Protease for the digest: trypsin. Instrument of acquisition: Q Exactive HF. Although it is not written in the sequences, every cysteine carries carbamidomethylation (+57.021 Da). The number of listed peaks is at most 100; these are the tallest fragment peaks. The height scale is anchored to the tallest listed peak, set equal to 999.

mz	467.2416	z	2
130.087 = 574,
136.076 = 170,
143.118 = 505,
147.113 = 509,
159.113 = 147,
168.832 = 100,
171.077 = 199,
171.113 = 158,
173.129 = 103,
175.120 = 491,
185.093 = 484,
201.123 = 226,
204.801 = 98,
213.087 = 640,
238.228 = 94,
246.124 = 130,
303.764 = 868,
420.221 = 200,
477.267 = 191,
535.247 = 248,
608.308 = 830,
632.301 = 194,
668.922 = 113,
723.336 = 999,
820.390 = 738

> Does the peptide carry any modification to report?
No, there is none to report.

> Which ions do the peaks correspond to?
130.087 is y1-NH3, 147.113 is y1, 185.093 is internal PD-CO, 213.087 is internal PD, 477.267 is y5, 608.308 is y6, 723.336 is y7, 820.390 is y8

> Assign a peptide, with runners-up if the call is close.
* IPDMSGSVK	high

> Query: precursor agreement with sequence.
Calc. m/z 467.2391, error +5.3 ppm.

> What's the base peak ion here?
m/z 723.336 corresponds to y7, i.e. the last 7 residues (DMSGSVK), charge 1+.